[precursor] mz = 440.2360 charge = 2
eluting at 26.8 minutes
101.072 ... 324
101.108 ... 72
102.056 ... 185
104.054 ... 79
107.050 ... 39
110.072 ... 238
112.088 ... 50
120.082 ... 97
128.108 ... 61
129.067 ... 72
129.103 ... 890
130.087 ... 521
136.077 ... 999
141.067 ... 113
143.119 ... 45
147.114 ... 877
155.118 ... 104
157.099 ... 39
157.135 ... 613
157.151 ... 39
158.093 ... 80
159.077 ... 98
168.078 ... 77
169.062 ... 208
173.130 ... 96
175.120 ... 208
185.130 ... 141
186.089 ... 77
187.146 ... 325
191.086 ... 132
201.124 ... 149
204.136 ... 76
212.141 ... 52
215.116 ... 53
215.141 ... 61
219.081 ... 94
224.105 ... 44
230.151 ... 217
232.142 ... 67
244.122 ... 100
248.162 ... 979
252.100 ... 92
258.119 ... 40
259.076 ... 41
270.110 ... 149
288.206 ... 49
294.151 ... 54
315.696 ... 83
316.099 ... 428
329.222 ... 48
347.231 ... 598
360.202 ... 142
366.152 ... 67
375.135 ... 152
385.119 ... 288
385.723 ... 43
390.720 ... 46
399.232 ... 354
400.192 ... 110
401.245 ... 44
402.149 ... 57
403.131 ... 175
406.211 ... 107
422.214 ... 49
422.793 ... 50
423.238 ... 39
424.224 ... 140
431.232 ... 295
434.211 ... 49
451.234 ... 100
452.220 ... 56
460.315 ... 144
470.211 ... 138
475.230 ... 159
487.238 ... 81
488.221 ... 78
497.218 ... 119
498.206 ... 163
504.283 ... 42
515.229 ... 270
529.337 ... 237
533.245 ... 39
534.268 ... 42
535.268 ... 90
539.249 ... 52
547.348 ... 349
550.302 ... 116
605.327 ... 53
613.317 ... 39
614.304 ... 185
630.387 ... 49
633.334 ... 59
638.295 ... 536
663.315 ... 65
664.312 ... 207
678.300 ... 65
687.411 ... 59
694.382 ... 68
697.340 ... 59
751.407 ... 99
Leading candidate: QGM[Oxidation]SIVTK
Conf.: firm
Modifications: oxidation on M3
Chemical formula: C36H66N10O13S
Calculated mass: 878.4532 Da
Precursor error: +4.9 ppm
Matched intensity: 46%
Cleavages seen: 7 of 7
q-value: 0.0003
Organism: Bombyx mori
Precursor neutral mass: 878.457 Da
Residues whose order the peaks leave open: none
Peaks accounted for: 101.07 a1, 101.11 imm. K, 104.05 imm. M, 129.10 y1-H2O, 130.09 y1-NH3, 147.11 y1, 158.09 a2, 168.08 b2-H2O, 169.06 b2-NH3, 186.09 b2, 230.15 y2-H2O, 248.16 y2, 316.10 b3-NH3, 329.22 y3-H2O, 347.23 y3, 401.25 int(SIVT), 402.15 b4-H2O, 403.13 b4-NH3, 431.23 parent-H2O++, 460.32 y4, 515.23 b5-H2O, 529.34 y5-H2O, 533.25 b5, 547.35 y5, 614.30 b6-H2O, 630.39 y6-CH4SO, 687.41 y7-CH4SO, 694.38 y6, 751.41 y7

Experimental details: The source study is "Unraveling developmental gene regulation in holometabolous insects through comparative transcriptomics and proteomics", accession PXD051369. The sample comes from Bombyx mori. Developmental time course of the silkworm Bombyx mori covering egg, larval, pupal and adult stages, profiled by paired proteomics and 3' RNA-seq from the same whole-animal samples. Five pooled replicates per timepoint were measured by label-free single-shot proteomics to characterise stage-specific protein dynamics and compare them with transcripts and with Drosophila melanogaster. Conditions of this sample: material: whole animal; time: egg, freshly laid (white); stage: egg. Proteins were cut into peptides with trypsin. Mass spectrometer Orbitrap Exploris 480, fragmentation HCD.